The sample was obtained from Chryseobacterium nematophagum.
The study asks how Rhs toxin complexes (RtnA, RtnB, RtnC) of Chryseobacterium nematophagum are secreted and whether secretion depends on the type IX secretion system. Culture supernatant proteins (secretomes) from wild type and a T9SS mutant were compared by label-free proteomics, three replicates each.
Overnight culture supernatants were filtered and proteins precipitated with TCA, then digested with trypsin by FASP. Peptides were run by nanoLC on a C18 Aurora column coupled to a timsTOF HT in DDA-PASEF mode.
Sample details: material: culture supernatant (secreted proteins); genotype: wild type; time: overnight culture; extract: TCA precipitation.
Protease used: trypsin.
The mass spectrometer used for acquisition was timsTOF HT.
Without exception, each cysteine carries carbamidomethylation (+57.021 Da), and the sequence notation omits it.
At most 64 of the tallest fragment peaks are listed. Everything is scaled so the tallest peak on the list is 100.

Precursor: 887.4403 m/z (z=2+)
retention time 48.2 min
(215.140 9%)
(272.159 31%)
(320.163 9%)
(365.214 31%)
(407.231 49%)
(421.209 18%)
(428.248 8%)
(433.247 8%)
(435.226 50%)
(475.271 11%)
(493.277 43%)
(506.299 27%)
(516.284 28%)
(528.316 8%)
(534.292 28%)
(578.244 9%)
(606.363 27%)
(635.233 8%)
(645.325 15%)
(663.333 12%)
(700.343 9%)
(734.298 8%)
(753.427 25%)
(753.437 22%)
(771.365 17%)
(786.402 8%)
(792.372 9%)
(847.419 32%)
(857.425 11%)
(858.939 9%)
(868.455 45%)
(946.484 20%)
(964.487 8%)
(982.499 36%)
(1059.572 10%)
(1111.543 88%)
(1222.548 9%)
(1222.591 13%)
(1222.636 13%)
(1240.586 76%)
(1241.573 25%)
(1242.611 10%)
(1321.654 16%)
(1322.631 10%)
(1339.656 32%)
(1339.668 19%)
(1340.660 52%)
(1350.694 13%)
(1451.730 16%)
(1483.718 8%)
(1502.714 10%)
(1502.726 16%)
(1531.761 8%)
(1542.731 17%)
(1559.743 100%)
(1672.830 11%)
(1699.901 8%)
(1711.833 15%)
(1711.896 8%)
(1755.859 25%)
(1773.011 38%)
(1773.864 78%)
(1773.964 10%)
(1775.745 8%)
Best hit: TLGYVEENDFIQFAK
P(correct): 0.99
Mods: none; Molecular formula: C82H120N18O26; Monoisotopic mass: 1772.8621 Da; Error: +2.2 ppm; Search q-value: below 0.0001; Measured neutral mass: 1772.866 Da; Order not shown by the fragments: F13-K15
Peak identities:
  1559.743 y(13)
  1111.543 y(9)
  1773.864 precursor
  1240.586 y(10)
  1340.660 y(11)+i
  435.226 b(4)
  407.231 a(4)
  868.455 y(7)
  493.277 y(4)
  982.499 y(8)
  1339.656 y(11)
  272.159 b(3)
  365.214 y(3)
  516.284 b(5)-H2O
  534.292 b(5)
  606.363 y(5)
  506.299 a(5)
  753.427 y(6)
  771.365 y(13)-H2O(2+)
  1542.731 y(13)-NH3
  1321.654 y(11)-H2O
  645.325 b(6)-H2O
  1222.591 y(10)-H2O
  663.333 b(6)
  1672.830 y(14)
  1502.714 y(12)
  1322.631 y(11)-NH3
  792.372 b(7)
  215.140 b(2)
  964.487 y(8)-H2O
  433.247 internal LGYV